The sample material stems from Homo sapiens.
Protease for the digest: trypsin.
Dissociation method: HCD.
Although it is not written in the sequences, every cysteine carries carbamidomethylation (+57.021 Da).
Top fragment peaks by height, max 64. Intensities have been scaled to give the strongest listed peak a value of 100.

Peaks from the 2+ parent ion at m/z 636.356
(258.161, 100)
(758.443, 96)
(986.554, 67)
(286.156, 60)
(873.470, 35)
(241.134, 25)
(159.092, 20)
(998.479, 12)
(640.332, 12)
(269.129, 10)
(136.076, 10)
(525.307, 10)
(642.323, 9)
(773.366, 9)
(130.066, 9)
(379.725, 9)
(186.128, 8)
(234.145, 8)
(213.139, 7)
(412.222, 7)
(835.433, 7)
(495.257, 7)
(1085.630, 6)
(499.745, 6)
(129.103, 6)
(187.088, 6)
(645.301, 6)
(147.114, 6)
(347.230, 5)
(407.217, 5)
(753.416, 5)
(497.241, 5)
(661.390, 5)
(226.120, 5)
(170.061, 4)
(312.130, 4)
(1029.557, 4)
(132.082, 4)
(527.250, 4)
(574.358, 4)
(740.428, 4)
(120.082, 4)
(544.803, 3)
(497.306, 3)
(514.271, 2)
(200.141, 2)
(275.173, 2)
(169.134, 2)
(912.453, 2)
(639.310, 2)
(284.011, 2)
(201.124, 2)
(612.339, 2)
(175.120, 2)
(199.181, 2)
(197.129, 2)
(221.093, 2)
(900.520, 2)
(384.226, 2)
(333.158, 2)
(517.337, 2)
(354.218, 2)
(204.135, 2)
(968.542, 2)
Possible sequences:
1. WVIN(deam)PSGGLISK	almost certain
Calculated mass: 1270.6921 Da | Share of listed intensity explained: 68%
Fragment ions: 129.103 y1-H2O+, 147.114 y1+, 159.092 imm(W), 201.124 internal-IS, 234.145 y2+, 258.161 a2+, 286.156 b2+, 347.230 y3+, 379.725 y8++, 412.222 internal-PSGGL, 497.241 b4-NH3+, 514.271 b4+, 517.337 y5+, 525.307 internal-PSGGLI, 574.358 y6+, 661.390 y7+, 740.428 y8-H2O+, 758.443 y8+, 873.470 y9+, 968.542 y10-H2O+, 986.554 y10+, 1085.630 y11+